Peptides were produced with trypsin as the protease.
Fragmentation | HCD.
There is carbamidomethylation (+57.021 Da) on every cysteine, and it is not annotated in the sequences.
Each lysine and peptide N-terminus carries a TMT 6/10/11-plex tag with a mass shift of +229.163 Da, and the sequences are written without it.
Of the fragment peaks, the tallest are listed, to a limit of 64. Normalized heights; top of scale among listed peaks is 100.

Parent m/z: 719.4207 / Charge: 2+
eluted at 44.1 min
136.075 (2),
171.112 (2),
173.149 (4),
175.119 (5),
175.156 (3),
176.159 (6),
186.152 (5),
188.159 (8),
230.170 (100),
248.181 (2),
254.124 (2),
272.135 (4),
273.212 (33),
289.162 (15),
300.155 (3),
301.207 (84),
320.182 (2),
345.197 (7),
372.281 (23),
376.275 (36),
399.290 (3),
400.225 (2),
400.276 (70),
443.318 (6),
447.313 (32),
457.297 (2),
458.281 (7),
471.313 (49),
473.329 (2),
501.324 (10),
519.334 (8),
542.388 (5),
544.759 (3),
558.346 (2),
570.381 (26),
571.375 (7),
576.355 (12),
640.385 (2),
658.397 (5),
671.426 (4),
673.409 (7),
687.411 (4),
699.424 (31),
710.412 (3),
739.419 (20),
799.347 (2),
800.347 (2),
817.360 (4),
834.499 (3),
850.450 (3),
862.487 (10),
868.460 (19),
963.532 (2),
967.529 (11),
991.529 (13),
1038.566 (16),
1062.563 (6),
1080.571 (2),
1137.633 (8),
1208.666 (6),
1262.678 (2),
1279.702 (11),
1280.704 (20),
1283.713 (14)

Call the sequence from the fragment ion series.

Precursor m/z 719.4207 at 2+ works out to 1436.827 Da neutral mass.

Take water plus a proton (19.018) as the start and read the y series from the C-terminus:
y1 376.275: +357.257 = K(+229.16)
y2 447.313: +71.038 = A
y3 576.355: +129.042 = E
y4 739.419: +163.064 = Y
y5 868.460: +129.041 = E
y6 967.529: +99.069 = V
y7 1038.566: +71.037 = A
y8 1137.633: +99.067 = V
Going from the last y ion to the whole peptide (MH+): 300.20 = A with the terminal +229.16

b ions: N-terminus first, starting mass one proton (1.007):
b1 301.207: +300.200 = A with the terminal +229.16
b2 400.276: +99.069 = V
b3 471.313: +71.037 = A
b4 570.381: +99.068 = V
b5 699.424: +129.043 = E
b6 862.487: +163.063 = Y
b7 991.529: +129.042 = E
b8 1062.563: +71.034 = A
End of the b ladder to MH+ - H2O: 357.26 = K(+229.16)

Calculated mass 1436.828 Da; matched peptide AVAVEYEAK.

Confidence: near certain
Fragment annotation: imm(Y) 136.08, int(VA) 171.11, intact tag 230.17, a1 273.21, int(AVE) 300.16, b1 301.21, a2 372.28, y1 376.28, b2 400.28, a3 443.32, y2 447.31, b3 471.31, a4 542.39, y3-H2O 558.35, b4 570.38, y3 576.36, a5 671.43, b5 699.42, p-H2O 2+ 710.41, y4 739.42, y5-H2O 850.45, b6 862.49, y5 868.46, a7 963.53, y6 967.53, b7 991.53, y7 1038.57, b8 1062.56, y8 1137.63